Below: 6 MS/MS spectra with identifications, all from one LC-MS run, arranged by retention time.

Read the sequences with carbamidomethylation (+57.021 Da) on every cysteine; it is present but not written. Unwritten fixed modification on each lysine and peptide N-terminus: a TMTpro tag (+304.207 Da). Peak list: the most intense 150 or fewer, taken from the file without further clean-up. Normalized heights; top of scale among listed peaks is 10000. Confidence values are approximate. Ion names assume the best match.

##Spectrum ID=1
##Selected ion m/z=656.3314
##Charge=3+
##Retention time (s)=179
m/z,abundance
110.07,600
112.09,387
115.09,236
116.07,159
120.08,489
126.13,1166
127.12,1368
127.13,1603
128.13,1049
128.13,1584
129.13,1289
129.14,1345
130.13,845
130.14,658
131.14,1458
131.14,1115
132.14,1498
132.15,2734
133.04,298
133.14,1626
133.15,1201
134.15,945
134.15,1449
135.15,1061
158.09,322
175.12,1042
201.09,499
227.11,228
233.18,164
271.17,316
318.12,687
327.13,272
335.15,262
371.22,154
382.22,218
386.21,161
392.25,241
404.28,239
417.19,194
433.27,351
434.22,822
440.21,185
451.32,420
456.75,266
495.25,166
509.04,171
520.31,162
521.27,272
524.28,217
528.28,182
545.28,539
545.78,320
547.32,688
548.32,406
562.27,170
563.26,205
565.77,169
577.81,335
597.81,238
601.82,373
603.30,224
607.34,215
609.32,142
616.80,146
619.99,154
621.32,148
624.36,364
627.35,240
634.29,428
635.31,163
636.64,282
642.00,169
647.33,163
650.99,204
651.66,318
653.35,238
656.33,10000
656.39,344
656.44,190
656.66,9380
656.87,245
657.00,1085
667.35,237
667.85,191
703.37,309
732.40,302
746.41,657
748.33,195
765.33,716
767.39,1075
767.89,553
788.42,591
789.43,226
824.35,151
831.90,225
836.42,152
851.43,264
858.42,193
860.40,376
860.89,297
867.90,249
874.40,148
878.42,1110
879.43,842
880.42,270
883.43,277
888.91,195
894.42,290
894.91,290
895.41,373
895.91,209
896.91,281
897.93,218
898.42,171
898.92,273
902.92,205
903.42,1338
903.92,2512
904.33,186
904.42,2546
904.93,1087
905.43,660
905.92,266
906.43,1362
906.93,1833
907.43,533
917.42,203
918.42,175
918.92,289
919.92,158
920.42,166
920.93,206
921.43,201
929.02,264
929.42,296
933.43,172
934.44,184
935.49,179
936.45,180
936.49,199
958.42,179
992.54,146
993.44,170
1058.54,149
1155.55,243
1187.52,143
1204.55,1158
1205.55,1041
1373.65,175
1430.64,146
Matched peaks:
* 175.12 = y1
* 335.15 = y2
* 434.22 = y3
* 563.26 = y4
* 634.29 = y5
* 765.33 = y6
* 878.42 = y7
* 993.44 = y8
* 1204.55 = y10
* 392.25 = b1
* 520.31 = b2
* 607.34 = b3
* 382.22 = b4++
* 545.28 = b7++
* 601.82 = b8++
* 667.35 = b9++
* 767.39 = b11++
* 158.09 = y1-NH3
* 318.12 = y2-NH3
* 417.19 = y3-NH3
* 860.40 = y7-H2O
* 1187.52 = y10-NH3
* 1430.64 = y12-NH3
* 746.41 = b4-NH3
* 656.33 = precursor+++
* 327.13 = PND internal
* 440.21 = PNDI internal
* 112.09 = R-NH3 immonium
* 133.04 = C(cam) immonium
* 126.13 = reporter
* 127.12 = reporter
* 127.13 = reporter
* 128.13 = reporter
* 128.13 = reporter
* 129.13 = reporter
* 129.14 = reporter
* 130.13 = reporter
* 130.14 = reporter
* 131.14 = reporter
* 131.14 = reporter
* 132.14 = reporter
* 132.15 = reporter
* 133.14 = reporter
* 133.15 = reporter
* 134.15 = reporter
* 134.15 = reporter
* 135.15 = reporter
* 545.78 = b7++ isotope
* 656.66 = precursor+++ isotope
* 657.00 = precursor+++ 2nd isotope
* 667.85 = b9++ isotope
* 767.89 = b11++ isotope
* 879.43 = y7 isotope
* 880.42 = y7 2nd isotope
* 1205.55 = y10 isotope
Top hit: SQSRPNDIMAEVCR [almost certain, 99%]
Modifications: only the fixed ones
Elemental formula: C73[13C]7H136N24[15N]2O27S2
Monoisotopic mass: 1965.9685 Da
Backbone bonds with an ion: 12 of 13
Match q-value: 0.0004
Source protein: 5'-AMP-activated protein kinase catalytic subunit alpha-1 (PRKAA1, Q13131)
Measured neutral mass: 1965.972 Da

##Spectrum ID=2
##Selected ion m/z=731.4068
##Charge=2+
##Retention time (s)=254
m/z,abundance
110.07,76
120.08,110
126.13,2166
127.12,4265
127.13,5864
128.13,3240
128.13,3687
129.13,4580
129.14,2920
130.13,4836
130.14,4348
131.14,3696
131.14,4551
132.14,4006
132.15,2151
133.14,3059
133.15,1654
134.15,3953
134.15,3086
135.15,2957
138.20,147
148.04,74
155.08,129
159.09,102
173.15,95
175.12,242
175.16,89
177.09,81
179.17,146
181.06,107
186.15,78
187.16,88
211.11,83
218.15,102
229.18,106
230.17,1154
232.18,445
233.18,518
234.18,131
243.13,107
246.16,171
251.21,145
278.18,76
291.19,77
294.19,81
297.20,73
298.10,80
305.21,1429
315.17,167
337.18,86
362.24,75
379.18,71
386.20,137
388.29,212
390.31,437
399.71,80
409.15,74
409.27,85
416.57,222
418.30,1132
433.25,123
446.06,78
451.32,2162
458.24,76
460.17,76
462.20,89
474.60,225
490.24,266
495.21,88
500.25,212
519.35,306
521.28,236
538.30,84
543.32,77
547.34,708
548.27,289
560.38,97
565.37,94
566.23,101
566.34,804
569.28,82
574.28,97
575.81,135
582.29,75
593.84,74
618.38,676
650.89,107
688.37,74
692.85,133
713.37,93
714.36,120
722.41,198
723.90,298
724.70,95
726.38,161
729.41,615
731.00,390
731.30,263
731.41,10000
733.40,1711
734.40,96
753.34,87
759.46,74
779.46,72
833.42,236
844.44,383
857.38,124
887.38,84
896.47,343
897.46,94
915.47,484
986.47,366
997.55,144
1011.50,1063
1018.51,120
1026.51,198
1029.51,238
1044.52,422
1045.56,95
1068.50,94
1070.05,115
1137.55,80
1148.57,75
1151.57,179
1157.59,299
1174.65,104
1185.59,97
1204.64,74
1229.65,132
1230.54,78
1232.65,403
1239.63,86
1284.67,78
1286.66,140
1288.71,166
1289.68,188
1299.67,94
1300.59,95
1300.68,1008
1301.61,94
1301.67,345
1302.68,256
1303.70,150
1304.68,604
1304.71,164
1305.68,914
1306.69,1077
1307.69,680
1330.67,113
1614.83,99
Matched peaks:
* 451.32 = y1
* 566.34 = y2
* 729.41 = y3
* 844.44 = y4
* 915.47 = y5
* 458.24 = y5++
* 1044.52 = y6
* 418.30 = b1
* 547.34 = b2
* 618.38 = b3
* 733.40 = b4
* 896.47 = b5
* 1011.50 = b6
* 897.46 = y5-H2O
* 1026.51 = y6-H2O
* 390.31 = a1
* 722.41 = precursor-H2O++
* 731.41 = precursor++
* 305.21 = cleaved tag
* 126.13 = reporter
* 127.12 = reporter
* 127.13 = reporter
* 128.13 = reporter
* 128.13 = reporter
* 129.13 = reporter
* 129.14 = reporter
* 130.13 = reporter
* 130.14 = reporter
* 131.14 = reporter
* 131.14 = reporter
* 132.14 = reporter
* 132.15 = reporter
* 133.14 = reporter
* 133.15 = reporter
* 134.15 = reporter
* 134.15 = reporter
* 135.15 = reporter
* 734.40 = b4 isotope
Top hit: LEADYDK [almost certain, 99%]
Modifications: only the fixed ones
Elemental formula: C53[13C]14H106N10[15N]4O21
Monoisotopic mass: 1460.8008 Da
Backbone bonds with an ion: 6 of 6
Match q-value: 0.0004
Source protein: Regulator of nonsense transcripts 1 (UPF1, Q92900)
Measured neutral mass: 1460.799 Da

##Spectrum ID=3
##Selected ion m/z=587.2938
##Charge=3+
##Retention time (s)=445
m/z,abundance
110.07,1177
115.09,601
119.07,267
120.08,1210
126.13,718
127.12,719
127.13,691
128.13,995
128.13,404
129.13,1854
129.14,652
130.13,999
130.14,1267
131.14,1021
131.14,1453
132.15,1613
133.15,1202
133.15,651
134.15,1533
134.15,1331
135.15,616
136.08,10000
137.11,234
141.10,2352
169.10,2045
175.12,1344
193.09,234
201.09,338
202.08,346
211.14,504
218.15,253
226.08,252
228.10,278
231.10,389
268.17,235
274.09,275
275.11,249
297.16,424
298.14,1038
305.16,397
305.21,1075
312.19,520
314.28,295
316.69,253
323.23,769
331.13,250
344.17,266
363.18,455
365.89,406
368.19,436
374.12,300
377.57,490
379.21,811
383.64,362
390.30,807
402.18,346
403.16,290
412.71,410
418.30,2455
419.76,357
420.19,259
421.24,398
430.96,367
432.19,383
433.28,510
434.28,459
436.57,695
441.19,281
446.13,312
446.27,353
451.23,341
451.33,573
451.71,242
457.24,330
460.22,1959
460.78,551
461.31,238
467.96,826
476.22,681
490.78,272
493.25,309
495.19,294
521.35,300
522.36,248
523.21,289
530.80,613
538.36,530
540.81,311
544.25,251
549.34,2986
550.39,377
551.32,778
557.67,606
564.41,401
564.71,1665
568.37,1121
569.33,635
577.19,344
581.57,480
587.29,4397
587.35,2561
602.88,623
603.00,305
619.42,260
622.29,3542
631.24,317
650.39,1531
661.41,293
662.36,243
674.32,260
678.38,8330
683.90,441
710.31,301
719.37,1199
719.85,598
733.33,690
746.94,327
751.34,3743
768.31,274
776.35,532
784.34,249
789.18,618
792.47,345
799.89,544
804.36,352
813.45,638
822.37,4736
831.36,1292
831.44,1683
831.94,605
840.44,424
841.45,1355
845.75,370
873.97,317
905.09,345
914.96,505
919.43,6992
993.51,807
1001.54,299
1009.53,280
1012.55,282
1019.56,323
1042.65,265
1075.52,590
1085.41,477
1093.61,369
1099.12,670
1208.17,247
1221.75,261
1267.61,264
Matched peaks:
* 175.12 = y1
* 379.21 = y3
* 493.25 = y4
* 622.29 = y5
* 751.34 = y6
* 822.37 = y7
* 919.43 = y8
* 460.22 = y8++
* 418.30 = b1
* 549.34 = b2
* 678.38 = b3
* 841.45 = b4
* 1009.53 = b6
* 1267.61 = b8
* 305.16 = y2-NH3
* 476.22 = y4-NH3
* 733.33 = y6-H2O
* 804.36 = y7-H2O
* 451.71 = y8-NH3++
* 390.30 = a1
* 521.35 = a2
* 650.39 = a3
* 813.45 = a4
* 587.29 = precursor+++
* 141.10 = PA-CO internal
* 169.10 = PA internal
* 201.09 = AE internal
* 298.14 = PAE internal
* 120.08 = F immonium
* 136.08 = Y immonium
* 305.21 = cleaved tag
* 126.13 = reporter
* 127.12 = reporter
* 127.13 = reporter
* 128.13 = reporter
* 128.13 = reporter
* 129.13 = reporter
* 129.14 = reporter
* 130.13 = reporter
* 130.14 = reporter
* 131.14 = reporter
* 131.14 = reporter
* 132.15 = reporter
* 133.15 = reporter
* 133.15 = reporter
* 134.15 = reporter
* 134.15 = reporter
* 135.15 = reporter
Top hit: LMEYPAEENGFR [almost certain, 99%]
Modifications: only the fixed ones
Elemental formula: C72[13C]7H119N17[15N]2O24S
Monoisotopic mass: 1758.8572 Da
Backbone bonds with an ion: 10 of 11
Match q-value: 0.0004
Source protein: Autophagy protein 5 (ATG5, Q9H1Y0)
Measured neutral mass: 1758.860 Da

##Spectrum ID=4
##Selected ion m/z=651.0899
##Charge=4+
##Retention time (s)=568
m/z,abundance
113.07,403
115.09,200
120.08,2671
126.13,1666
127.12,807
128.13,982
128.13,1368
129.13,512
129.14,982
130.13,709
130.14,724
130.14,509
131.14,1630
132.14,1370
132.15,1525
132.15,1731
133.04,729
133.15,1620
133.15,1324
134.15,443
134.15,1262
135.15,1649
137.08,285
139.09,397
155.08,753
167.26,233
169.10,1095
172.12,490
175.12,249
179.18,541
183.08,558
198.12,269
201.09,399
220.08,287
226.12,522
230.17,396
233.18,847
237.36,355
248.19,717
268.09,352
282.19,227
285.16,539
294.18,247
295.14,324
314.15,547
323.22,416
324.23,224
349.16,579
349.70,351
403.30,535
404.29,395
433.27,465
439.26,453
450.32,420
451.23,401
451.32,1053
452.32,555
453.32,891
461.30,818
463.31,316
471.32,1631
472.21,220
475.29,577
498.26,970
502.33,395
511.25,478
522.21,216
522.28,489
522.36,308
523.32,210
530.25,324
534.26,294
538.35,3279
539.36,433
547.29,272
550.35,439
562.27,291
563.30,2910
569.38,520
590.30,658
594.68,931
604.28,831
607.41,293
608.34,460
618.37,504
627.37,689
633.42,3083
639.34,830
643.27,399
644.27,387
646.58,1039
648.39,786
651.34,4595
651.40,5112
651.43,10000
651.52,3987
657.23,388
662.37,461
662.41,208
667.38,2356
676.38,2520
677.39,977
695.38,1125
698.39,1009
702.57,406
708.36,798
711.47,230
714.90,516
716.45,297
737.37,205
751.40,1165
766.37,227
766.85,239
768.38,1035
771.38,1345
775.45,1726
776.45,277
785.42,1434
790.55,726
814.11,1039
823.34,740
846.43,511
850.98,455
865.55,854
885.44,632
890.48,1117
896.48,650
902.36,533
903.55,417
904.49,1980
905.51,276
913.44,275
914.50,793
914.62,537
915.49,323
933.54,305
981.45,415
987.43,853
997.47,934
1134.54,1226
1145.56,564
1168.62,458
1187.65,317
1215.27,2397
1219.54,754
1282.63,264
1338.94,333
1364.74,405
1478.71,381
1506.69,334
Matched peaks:
* 451.32 = y1
* 538.35 = y2
* 698.39 = y3
* 349.70 = y3++
* 785.42 = y4
* 1134.54 = y7
* 708.36 = y10++
* 563.30 = b2
* 676.38 = b3
* 775.45 = b4
* 904.49 = b5
* 768.38 = y4-NH3
* 1168.62 = b8-H2O
* 648.39 = a3
* 646.58 = precursor-H2O++++
* 226.12 = GPA internal
* 451.23 = PQGPA internal
* 120.08 = F immonium
* 133.04 = C(cam) immonium
* 126.13 = reporter
* 127.12 = reporter
* 128.13 = reporter
* 128.13 = reporter
* 129.13 = reporter
* 129.14 = reporter
* 130.13 = reporter
* 130.14 = reporter
* 130.14 = reporter
* 131.14 = reporter
* 132.14 = reporter
* 132.15 = reporter
* 132.15 = reporter
* 133.15 = reporter
* 133.15 = reporter
* 134.15 = reporter
* 134.15 = reporter
* 135.15 = reporter
* 539.36 = y2 isotope
* 677.39 = b3 isotope
* 776.45 = b4 isotope
Top hit: EELVEPQGPAISDFSCSK [almost certain, 99%]
Modifications: only the fixed ones
Elemental formula: C101[13C]14H183N23[15N]4O38S
Monoisotopic mass: 2600.3289 Da
Backbone bonds with an ion: 10 of 17
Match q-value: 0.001
Source protein: Very large A-kinase anchor protein (CRYBG3, Q68DQ2)
Measured neutral mass: 2600.330 Da

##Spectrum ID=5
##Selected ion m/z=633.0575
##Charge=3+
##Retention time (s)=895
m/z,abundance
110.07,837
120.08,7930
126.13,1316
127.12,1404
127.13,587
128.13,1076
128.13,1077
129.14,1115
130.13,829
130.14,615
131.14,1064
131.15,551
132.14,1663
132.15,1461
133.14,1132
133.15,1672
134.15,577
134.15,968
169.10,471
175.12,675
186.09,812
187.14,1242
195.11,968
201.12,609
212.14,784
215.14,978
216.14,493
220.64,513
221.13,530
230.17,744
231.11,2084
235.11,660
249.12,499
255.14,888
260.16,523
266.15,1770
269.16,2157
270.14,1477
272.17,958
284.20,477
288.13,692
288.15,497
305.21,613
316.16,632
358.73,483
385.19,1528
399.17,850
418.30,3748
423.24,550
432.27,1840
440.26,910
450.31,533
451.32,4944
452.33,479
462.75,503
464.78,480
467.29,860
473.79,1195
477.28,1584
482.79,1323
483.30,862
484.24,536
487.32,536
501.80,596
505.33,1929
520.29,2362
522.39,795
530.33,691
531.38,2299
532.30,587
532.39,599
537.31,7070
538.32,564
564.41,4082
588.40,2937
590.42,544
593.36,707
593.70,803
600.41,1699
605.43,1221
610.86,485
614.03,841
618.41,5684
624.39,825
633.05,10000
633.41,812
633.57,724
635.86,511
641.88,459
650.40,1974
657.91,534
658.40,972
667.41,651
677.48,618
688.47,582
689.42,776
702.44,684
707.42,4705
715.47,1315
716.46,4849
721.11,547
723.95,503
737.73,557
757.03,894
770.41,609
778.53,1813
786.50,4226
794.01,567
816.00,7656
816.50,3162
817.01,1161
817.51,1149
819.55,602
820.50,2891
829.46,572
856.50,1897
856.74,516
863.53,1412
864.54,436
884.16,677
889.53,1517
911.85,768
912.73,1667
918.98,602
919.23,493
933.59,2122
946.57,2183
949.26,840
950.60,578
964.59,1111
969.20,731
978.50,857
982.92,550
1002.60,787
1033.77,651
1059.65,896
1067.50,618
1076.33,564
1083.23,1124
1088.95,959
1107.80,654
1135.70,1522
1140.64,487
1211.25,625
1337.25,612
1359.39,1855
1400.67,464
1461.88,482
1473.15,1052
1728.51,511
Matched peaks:
* 175.12 = y1
* 272.17 = y2
* 440.26 = y4
* 220.64 = y4++
* 537.31 = y5
* 269.16 = y5++
* 650.40 = y6
* 707.42 = y7
* 820.50 = y8
* 933.59 = y9
* 467.29 = y9++
* 418.30 = b1
* 531.38 = b2
* 588.40 = b3
* 716.46 = b4
* 863.53 = b5
* 964.59 = b6
* 255.14 = y2-NH3
* 423.24 = y4-NH3
* 520.29 = y5-NH3
* 946.57 = b6-H2O
* 1059.65 = b7-H2O
* 688.47 = a4
* 633.05 = precursor+++
* 266.15 = PPA internal
* 284.20 = LIG internal
* 120.08 = F immonium
* 305.21 = cleaved tag
* 126.13 = reporter
* 127.12 = reporter
* 127.13 = reporter
* 128.13 = reporter
* 128.13 = reporter
* 129.14 = reporter
* 130.13 = reporter
* 130.14 = reporter
* 131.14 = reporter
* 131.15 = reporter
* 132.14 = reporter
* 132.15 = reporter
* 133.14 = reporter
* 133.15 = reporter
* 134.15 = reporter
* 134.15 = reporter
* 532.39 = b2 isotope
* 538.32 = y5 isotope
* 864.54 = b5 isotope
Top hit: LLGQFTLIGIPPAPR [almost certain, 99%]
Modifications: only the fixed ones
Elemental formula: C84[13C]7H150N20[15N]2O21
Monoisotopic mass: 1896.1521 Da
Backbone bonds with an ion: 13 of 14
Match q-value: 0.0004
Source protein: Stress-70 protein, mitochondrial (HSPA9, P38646)
Measured neutral mass: 1896.151 Da

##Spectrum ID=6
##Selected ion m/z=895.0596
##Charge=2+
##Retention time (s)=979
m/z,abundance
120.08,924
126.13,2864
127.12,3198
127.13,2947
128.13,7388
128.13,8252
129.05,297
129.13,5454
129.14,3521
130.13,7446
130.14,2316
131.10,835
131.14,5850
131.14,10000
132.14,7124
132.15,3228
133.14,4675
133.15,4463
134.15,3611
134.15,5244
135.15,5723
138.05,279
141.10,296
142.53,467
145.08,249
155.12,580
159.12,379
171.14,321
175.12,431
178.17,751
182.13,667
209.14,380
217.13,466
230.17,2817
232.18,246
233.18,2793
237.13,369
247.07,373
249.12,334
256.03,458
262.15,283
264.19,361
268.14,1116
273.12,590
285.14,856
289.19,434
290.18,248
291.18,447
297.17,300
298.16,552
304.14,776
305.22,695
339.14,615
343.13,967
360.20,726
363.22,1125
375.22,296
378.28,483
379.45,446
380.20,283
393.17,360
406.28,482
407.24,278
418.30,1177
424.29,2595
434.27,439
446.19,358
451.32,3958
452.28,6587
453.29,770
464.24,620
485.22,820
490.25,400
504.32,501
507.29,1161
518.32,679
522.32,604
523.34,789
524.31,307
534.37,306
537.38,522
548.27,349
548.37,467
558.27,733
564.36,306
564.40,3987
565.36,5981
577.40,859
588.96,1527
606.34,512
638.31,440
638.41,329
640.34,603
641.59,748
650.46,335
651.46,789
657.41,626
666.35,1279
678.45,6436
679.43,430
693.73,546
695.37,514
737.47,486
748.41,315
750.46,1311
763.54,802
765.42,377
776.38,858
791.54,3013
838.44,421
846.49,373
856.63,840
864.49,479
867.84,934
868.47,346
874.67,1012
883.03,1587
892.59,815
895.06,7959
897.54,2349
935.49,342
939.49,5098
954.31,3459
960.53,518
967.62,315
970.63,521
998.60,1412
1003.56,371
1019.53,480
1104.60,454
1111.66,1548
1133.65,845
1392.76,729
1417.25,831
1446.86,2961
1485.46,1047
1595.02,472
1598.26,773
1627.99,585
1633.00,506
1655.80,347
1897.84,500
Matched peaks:
* 451.32 = y1
* 564.40 = y2
* 679.43 = y3
* 750.46 = y4
* 897.54 = y5
* 998.60 = y6
* 1111.66 = y7
* 452.28 = b1
* 565.36 = b2
* 678.45 = b3
* 791.54 = b4
* 892.59 = b5
* 424.29 = a1
* 537.38 = a2
* 650.46 = a3
* 763.54 = a4
* 895.06 = precursor++
* 120.08 = F immonium
* 305.22 = cleaved tag
* 126.13 = reporter
* 127.12 = reporter
* 127.13 = reporter
* 128.13 = reporter
* 128.13 = reporter
* 129.13 = reporter
* 129.14 = reporter
* 130.13 = reporter
* 130.14 = reporter
* 131.14 = reporter
* 131.14 = reporter
* 132.14 = reporter
* 132.15 = reporter
* 133.14 = reporter
* 133.15 = reporter
* 134.15 = reporter
* 134.15 = reporter
* 135.15 = reporter
* 453.29 = b1 isotope
Top hit: FLLLTFADLK [almost certain, 99%]
Modifications: only the fixed ones
Elemental formula: C75[13C]14H143N13[15N]4O20
Monoisotopic mass: 1788.1046 Da
Backbone bonds with an ion: 9 of 9
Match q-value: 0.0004
Source protein: Ubiquitin-like modifier-activating enzyme ATG7 (ATG7, O95352)
Measured neutral mass: 1788.105 Da

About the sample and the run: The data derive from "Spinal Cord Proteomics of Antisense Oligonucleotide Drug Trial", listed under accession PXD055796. The origin of the sample is Homo sapiens. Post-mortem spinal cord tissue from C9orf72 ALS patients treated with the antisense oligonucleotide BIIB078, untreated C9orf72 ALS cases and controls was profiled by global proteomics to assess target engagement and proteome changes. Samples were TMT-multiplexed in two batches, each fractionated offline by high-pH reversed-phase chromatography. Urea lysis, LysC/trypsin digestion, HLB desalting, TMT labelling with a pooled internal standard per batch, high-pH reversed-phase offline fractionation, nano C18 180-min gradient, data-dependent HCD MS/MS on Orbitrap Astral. Enzymatic digestion was performed using trypsin. Tandem mass spectra were obtained on Orbitrap Astral by means of HCD fragmentation.